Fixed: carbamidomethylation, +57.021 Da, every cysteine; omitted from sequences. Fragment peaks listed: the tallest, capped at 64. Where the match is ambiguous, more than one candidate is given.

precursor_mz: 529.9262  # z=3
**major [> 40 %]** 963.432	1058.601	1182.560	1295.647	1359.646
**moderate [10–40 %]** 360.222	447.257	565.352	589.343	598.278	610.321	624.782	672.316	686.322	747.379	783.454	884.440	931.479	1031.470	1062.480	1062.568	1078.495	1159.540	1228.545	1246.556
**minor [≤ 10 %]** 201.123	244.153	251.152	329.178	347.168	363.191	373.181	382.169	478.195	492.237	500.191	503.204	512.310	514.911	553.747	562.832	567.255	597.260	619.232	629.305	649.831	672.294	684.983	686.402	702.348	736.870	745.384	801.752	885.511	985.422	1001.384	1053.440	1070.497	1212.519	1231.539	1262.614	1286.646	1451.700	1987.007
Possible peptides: {"DLLSQM[+15.9949]HHYSGGVK": "secure"}
Formula: C68H106N20O22S
Calculated monoisotopic mass: 1586.7511 Da
Precursor mass error: +3.6 ppm
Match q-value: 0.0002
Taxon: Mus musculus
Stretches of unproven order: G11-K14
Interpreted peaks:
360.222  y_4
447.257  y_5
610.321  y_6
747.379  y_7
884.440  y_8
1031.470  y_9
1159.540  y_10
1246.556  y_11
1359.646  y_12
736.870  y_13++
1228.545  b_10
1182.560  y_11-CH4SO
1295.647  y_12-CH4SO
686.322  b_6-H2O
201.123  a_2
500.191  int SQM[+15.9949]H

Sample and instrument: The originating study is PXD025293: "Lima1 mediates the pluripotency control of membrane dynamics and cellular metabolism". This one is from Mus musculus. Conditions of this sample: treatment: proximity-dependent biotinylation of Lima1 interactors; extract: anti-biotin antibody enrichment of biotinylated peptides. The protease used was trypsin. Instrument = timsTOF Pro. Processing: isotope clusters collapsed and converted to charge 1; other peaks left as measured.